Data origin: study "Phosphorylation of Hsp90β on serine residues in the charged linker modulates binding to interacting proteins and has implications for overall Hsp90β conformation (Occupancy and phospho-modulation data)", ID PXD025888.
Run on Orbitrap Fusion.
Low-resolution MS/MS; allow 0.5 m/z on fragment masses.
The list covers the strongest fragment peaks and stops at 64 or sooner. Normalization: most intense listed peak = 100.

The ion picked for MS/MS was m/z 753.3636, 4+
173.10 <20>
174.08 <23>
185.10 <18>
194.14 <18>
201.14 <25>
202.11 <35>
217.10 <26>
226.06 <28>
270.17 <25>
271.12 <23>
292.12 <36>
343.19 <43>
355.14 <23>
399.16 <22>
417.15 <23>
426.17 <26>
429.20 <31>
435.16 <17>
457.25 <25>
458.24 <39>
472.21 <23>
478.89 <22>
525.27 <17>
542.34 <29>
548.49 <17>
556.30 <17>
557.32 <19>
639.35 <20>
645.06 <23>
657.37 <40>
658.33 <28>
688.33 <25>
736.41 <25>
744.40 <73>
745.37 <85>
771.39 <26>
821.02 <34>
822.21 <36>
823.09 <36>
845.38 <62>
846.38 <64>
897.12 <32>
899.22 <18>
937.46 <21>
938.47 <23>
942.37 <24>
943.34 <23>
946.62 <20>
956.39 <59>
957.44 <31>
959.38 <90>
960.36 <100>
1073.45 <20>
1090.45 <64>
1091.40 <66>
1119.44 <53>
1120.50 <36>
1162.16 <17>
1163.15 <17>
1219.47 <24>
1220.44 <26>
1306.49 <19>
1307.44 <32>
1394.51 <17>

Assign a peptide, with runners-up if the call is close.
NSSYVHGGVDASGK(+8)PQEAVYGQNDIHHK(+8)
Confidence: 99%

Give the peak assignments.
b7 (745.37), y8 (956.39), y9 (1119.44), y5 (657.37), y14 2+ (822.21), y2 (292.12), b2 (202.11), y23 3+ (821.02), b18 2+ (897.12), y8 isotope (957.44), y3 (429.20), y4 (542.34), y6 (771.39), b6 (688.33), y8-H2O (938.47), a2 (174.08), y8 2+ (478.89), b19-H2O 2+ or y26 3+ (937.46), y5-H2O (639.35), b19 2+ (946.62), b2-NH3 (185.10), y22 2+ (1162.16), b4-NH3 (435.16), y4-NH3 (525.27)